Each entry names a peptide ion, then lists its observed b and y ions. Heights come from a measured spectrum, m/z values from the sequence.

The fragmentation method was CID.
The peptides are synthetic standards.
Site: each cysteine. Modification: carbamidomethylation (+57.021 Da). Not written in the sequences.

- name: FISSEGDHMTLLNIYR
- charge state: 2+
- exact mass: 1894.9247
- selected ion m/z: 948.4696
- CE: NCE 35
[338.182] 10 (y2)
[348.192] 3 (b3)
[435.224] 3 (b4)
[451.266] 12 (y3)
[512.286] 4 (y8^2+)
[553.235] 3 (b10^2+)
[564.266] 4 (b5)
[565.309] 46 (y4)
[580.816] 3 (y9^2+)
[621.288] 2 (b6)
[638.329] 3 (y10^2+)
[666.840] 15 (y11^2+)
[678.393] 55 (y5)
[723.340] 3 (b13^2+)
[731.361] 17 (y12^2+)
[736.315] 14 (b7)
[774.877] 49 (y13^2+)
[791.477] 53 (y6)
[861.414] 4 (b15^2+)
[873.374] 28 (b8)
[874.935] 22 (y15^2+)
[892.525] 100 (y7)
[1004.414] 43 (b9)
[1023.566] 65 (y8)
[1105.462] 24 (b10)
[1160.625] 85 (y9)
[1218.546] 30 (b11)
[1275.651] 18 (y10)
[1331.630] 40 (b12)
[1332.673] 94 (y11)
[1445.673] 16 (b13)
[1461.715] 11 (y12)
[1548.748] 7 (y13)
[1558.757] 20 (b14)
[1635.780] 18 (y14)
[1721.820] 14 (b15)
[1748.864] 1 (y15)
$$$$

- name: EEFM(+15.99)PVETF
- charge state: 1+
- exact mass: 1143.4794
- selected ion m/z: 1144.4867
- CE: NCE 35
[396.177] 1 (y3)
[406.161] 2 (b3)
[553.196] 8 (b4)
[592.298] 100 (y5)
[650.249] 1 (b5)
[739.333] 15 (y6)
[749.317] 27 (b6)
[878.360] 51 (b7)
[886.401] 16 (y7)
[979.408] 60 (b8)
[1015.444] 1 (y8)
$$$$

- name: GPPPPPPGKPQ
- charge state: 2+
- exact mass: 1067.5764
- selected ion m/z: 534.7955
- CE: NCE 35
[155.081] 1 (b2)
[244.129] 2 (y2)
[252.134] 5 (b3)
[263.653] 1 (y5^2+)
[312.179] 1 (y6^2+)
[349.187] 4 (b4)
[360.706] 12 (y7^2+)
[372.224] 1 (y3)
[409.232] 4 (y8^2+)
[413.235] 1 (b9^2+)
[429.246] 1 (y4)
[446.240] 1 (b5)
[457.758] 100 (y9^2+)
[461.761] 1 (b10^2+)
[506.285] 1 (y10^2+)
[526.298] 2 (y5)
[543.293] 1 (b6)
[623.351] 2 (y6)
[640.345] 1 (b7)
[697.367] 1 (b8)
[720.404] 10 (y7)
[817.457] 21 (y8)
[825.462] 2 (b9)
[914.509] 10 (y9)
[922.515] 1 (b10)
$$$$

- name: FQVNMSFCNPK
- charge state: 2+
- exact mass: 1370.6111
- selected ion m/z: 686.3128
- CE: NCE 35
[244.166] 5 (y2)
[276.134] 44 (b2)
[333.157] 1 (y5^2+)
[358.208] 9 (y3)
[375.203] 15 (b3)
[376.673] 1 (y6^2+)
[442.194] 1 (y7^2+)
[489.246] 5 (b4)
[499.215] 1 (y8^2+)
[518.239] 17 (y4)
[548.749] 3 (y9^2+)
[612.779] 6 (y10^2+)
[620.286] 21 (b5)
[665.308] 23 (y5)
[707.318] 5 (b6)
[752.340] 68 (y6)
[854.387] 5 (b7)
[883.380] 29 (y7)
[997.423] 83 (y8)
[1014.417] 4 (b8)
[1096.491] 100 (y9)
[1128.460] 6 (b9)
[1224.550] 1 (y10)
[1225.513] 1 (b10)
$$$$

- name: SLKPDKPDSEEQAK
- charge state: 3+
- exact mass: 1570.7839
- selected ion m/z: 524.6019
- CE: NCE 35
[147.113] 1 (y1)
[165.113] 1 (b3^2+)
[201.123] 2 (b2)
[218.150] 1 (y2)
[238.129] 1 (y4^2+)
[329.218] 1 (b3)
[335.200] 1 (b6^2+)
[346.167] 1 (y6^2+)
[346.208] 1 (y3)
[383.727] 1 (b7^2+)
[426.271] 1 (b4)
[441.240] 5 (b8^2+)
[452.206] 24 (y8^2+)
[475.251] 2 (y4)
[484.756] 1 (b9^2+)
[516.254] 4 (y9^2+)
[541.298] 1 (b5)
[549.277] 1 (b10^2+)
[573.767] 1 (y10^2+)
[604.294] 2 (y5)
[613.799] 7 (b11^2+)
[622.294] 100 (y11^2+)
[669.393] 4 (b6)
[677.828] 6 (b12^2+)
[686.341] 18 (y12^2+)
[691.326] 8 (y6)
[713.346] 3 (b13^2+)
[742.883] 1 (y13^2+)
[766.446] 1 (b7)
[806.353] 3 (y7)
[881.473] 1 (b8)
[903.405] 12 (y8)
[968.505] 1 (b9)
[1031.500] 1 (y9)
[1097.547] 1 (b10)
[1146.527] 1 (y10)
[1226.590] 1 (b11)
[1243.580] 1 (y11)
$$$$

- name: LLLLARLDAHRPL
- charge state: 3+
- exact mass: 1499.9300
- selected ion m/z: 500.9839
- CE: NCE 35
[193.132] 1 (y3^2+)
[227.175] 8 (b2)
[229.155] 1 (y2)
[261.661] 1 (y4^2+)
[297.180] 6 (y5^2+)
[340.259] 3 (b3)
[354.693] 1 (y6^2+)
[385.256] 1 (y3)
[397.287] 1 (b7^2+)
[411.235] 2 (y7^2+)
[453.344] 1 (b4)
[454.800] 1 (b8^2+)
[489.286] 2 (y8^2+)
[490.319] 1 (b9^2+)
[522.315] 1 (y4)
[524.804] 7 (y9^2+)
[558.848] 1 (b10^2+)
[581.346] 13 (y10^2+)
[593.352] 1 (y5)
[637.888] 100 (y11^2+)
[680.482] 1 (b6)
[685.425] 2 (b12^2+)
[694.430] 5 (y12^2+)
[708.379] 1 (y6)
[793.566] 1 (b7)
[821.463] 1 (y7)
[908.593] 2 (b8)
[979.630] 1 (b9)
[1048.601] 1 (y9)
$$$$

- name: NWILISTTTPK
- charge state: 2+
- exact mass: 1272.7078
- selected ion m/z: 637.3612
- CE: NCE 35
[244.166] 15 (y2)
[274.158] 2 (y5^2+)
[301.130] 38 (b2)
[345.213] 35 (y3)
[374.216] 1 (y7^2+)
[414.214] 70 (b3)
[430.758] 1 (y8^2+)
[446.261] 7 (y4)
[487.300] 1 (y9^2+)
[527.298] 36 (b4)
[547.309] 21 (y5)
[580.340] 5 (y10^2+)
[634.341] 1 (y6)
[640.382] 1 (b5)
[727.414] 11 (b6)
[747.425] 56 (y7)
[828.461] 2 (b7)
[860.509] 100 (y8)
[929.509] 20 (b8)
[973.593] 95 (y9)
[1030.557] 7 (b9)
[1127.609] 1 (b10)
[1159.672] 1 (y10)
$$$$

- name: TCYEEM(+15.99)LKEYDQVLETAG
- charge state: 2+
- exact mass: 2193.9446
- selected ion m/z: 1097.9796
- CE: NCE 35
[377.167] 4 (y4)
[425.149] 4 (b3)
[490.251] 12 (y5)
[554.192] 7 (b4)
[589.319] 5 (y6)
[600.749] 3 (b9^2+)
[626.806] 3 (y11^2+)
[682.281] 2 (b10^2+)
[683.234] 6 (b5)
[683.348] 6 (y12^2+)
[717.378] 6 (y7)
[739.794] 8 (b11^2+)
[756.866] 6 (y13^2+)
[803.824] 6 (b12^2+)
[821.387] 6 (y14^2+)
[830.270] 9 (b6)
[832.405] 8 (y8)
[853.358] 43 (b13^2+)
[885.909] 4 (y15^2+)
[909.900] 43 (b14^2+)
[943.354] 20 (b7)
[967.440] 9 (y16^2+)
[974.421] 83 (b15^2+)
[995.468] 13 (y9)
[1024.945] 100 (b16^2+)
[1047.456] 7 (y17^2+)
[1060.464] 70 (b17^2+)
[1071.448] 22 (b8)
[1124.511] 3 (y10)
[1200.491] 18 (b9)
[1252.606] 15 (y11)
[1363.554] 31 (b10)
[1365.690] 5 (y12)
[1478.581] 23 (b11)
[1512.725] 4 (y13)
[1606.640] 23 (b12)
[1641.768] 4 (y14)
[1705.708] 56 (b13)
[1770.810] 2 (y15)
[1818.792] 35 (b14)
[1947.835] 3 (b15)
$$$$

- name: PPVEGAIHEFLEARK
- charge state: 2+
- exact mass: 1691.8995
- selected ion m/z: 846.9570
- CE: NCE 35
[294.181] 10 (b3)
[303.214] 2 (y2)
[374.251] 25 (y3)
[401.216] 1 (b8^2+)
[423.224] 24 (b4)
[446.748] 2 (y7^2+)
[465.738] 6 (b9^2+)
[480.245] 6 (b5)
[503.294] 13 (y4)
[515.277] 2 (y8^2+)
[539.272] 4 (b10^2+)
[551.282] 18 (b6)
[571.819] 2 (y9^2+)
[595.814] 1 (b11^2+)
[607.338] 2 (y10^2+)
[616.378] 10 (y5)
[635.849] 14 (y11^2+)
[660.335] 4 (b12^2+)
[664.366] 27 (b7)
[695.854] 3 (b13^2+)
[700.370] 11 (y12^2+)
[749.904] 15 (y13^2+)
[763.446] 33 (y6)
[773.904] 68 (b14^2+)
[798.431] 100 (y14^2+)
[801.425] 24 (b8)
[892.489] 21 (y7)
[930.468] 22 (b9)
[1029.548] 62 (y8)
[1077.536] 10 (b10)
[1142.632] 28 (y9)
[1190.620] 7 (b11)
[1213.669] 9 (y10)
[1270.690] 36 (y11)
[1319.663] 36 (b12)
[1390.700] 5 (b13)
[1399.733] 13 (y12)
[1498.801] 6 (y13)
[1546.801] 1 (b14)
[1595.854] 3 (y14)
$$$$

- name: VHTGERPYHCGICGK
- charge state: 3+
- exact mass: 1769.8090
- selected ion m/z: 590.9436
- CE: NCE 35
[169.595] 1 (b3^2+)
[204.134] 5 (y2)
[237.135] 18 (b2)
[239.128] 1 (y4^2+)
[338.182] 2 (b3)
[340.677] 1 (b6^2+)
[347.654] 1 (y6^2+)
[364.165] 3 (y3)
[395.204] 3 (b4)
[416.184] 1 (y7^2+)
[477.249] 2 (y4)
[524.246] 2 (b5)
[534.270] 9 (y5)
[539.265] 3 (b9^2+)
[546.242] 3 (y9^2+)
[619.280] 1 (b10^2+)
[624.292] 2 (y10^2+)
[647.791] 1 (b11^2+)
[680.347] 1 (b6)
[694.301] 3 (y6)
[704.333] 2 (b12^2+)
[717.324] 22 (y12^2+)
[767.848] 100 (y13^2+)
[784.348] 2 (b13^2+)
[812.859] 3 (b14^2+)
[831.360] 1 (y7)
[940.464] 2 (b8)
[994.423] 1 (y8)
[1077.522] 1 (b9)
[1091.476] 1 (y9)
[1237.553] 1 (b10)
$$$$

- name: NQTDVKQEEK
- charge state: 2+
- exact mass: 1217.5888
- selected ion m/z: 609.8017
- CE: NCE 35
[243.109] 22 (b2)
[276.155] 21 (y2)
[331.179] 4 (y5^2+)
[343.677] 6 (b6^2+)
[344.156] 7 (b3)
[380.714] 2 (y6^2+)
[405.198] 7 (y3)
[438.227] 2 (y7^2+)
[459.183] 14 (b4)
[472.228] 6 (b8^2+)
[488.751] 16 (y8^2+)
[533.257] 20 (y4)
[536.749] 20 (b9^2+)
[552.780] 100 (y9^2+)
[558.252] 21 (b5)
[661.352] 25 (y5)
[686.347] 7 (b6)
[760.420] 38 (y6)
[814.405] 6 (b7)
[875.447] 36 (y7)
[943.448] 56 (b8)
[976.495] 85 (y8)
[1072.491] 46 (b9)
[1104.553] 7 (y9)
$$$$

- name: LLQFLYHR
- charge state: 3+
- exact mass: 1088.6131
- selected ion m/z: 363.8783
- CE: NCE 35
[156.593] 1 (y2^2+)
[175.119] 3 (y1)
[227.175] 37 (b2)
[238.124] 3 (y3^2+)
[294.666] 2 (y4^2+)
[312.178] 7 (y2)
[355.234] 38 (b3)
[368.200] 1 (y5^2+)
[432.230] 100 (y6^2+)
[458.258] 1 (b7^2+)
[475.241] 16 (y3)
[488.772] 84 (y7^2+)
[502.302] 4 (b4)
[588.325] 5 (y4)
[615.386] 3 (b5)
[735.394] 2 (y5)
[778.450] 1 (b6)
$$$$